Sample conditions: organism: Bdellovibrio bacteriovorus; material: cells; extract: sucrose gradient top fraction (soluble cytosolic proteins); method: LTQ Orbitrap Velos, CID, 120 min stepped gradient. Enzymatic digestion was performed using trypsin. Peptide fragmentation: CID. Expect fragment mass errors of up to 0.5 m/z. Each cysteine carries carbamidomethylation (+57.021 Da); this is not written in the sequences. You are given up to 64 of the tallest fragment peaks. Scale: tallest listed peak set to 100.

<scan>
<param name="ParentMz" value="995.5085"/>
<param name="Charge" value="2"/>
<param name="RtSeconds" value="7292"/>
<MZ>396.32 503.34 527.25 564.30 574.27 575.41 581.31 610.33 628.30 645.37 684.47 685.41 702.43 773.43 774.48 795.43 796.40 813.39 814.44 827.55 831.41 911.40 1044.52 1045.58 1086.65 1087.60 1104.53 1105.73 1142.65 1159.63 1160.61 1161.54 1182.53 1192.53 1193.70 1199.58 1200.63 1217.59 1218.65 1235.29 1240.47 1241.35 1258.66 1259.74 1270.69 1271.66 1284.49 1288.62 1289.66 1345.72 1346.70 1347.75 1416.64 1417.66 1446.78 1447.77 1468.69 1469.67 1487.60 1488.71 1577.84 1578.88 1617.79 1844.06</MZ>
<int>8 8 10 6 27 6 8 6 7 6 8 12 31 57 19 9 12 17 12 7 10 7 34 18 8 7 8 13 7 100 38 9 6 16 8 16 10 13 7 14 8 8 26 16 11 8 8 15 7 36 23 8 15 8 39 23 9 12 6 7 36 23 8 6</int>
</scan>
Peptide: GAANVMTSVDASLAQAENLK
Confidence: strong
Chemical formula: C82H140N24O31S | Monoisotopic mass: 1988.9837 Da | Bonds covered: 11 of 19 | Organism: Bdellovibrio bacteriovorus | Neutral mass: 1989.002 Da
Fragment matches: 396.32 b5-NH3 | 503.34 y4 | 527.25 b6-NH3 | 574.27 y5 | 575.41 y5 iso1 | 628.30 b7-NH3 | 645.37 b7 | 684.47 y6-H2O | 685.41 y6-NH3 | 702.43 y6 | 773.43 y7 | 774.48 y7 iso1 | 813.39 b9-H2O | 831.41 b9 | 1044.52 y10 | 1045.58 y10 iso1 | 1086.65 b12-H2O | 1104.53 b12 | 1142.65 y11-NH3 | 1159.63 y11 | 1160.61 y11 iso1 | 1199.58 b13-H2O | 1200.63 b13-H2O iso1 | 1217.59 b13 | 1218.65 b13 iso1 | 1258.66 y12 | 1259.74 y12 iso1 | 1270.69 b14-H2O | 1288.62 b14 | 1289.66 b14 iso1 | 1345.72 y13 | 1346.70 y13 iso1 | 1416.64 b15 | 1417.66 b15 iso1 | 1446.78 y14 | 1447.77 y14 iso1 | 1469.67 b16-H2O | 1487.60 b16 | 1488.71 b16 iso1 | 1577.84 y15 | 1578.88 y15 iso1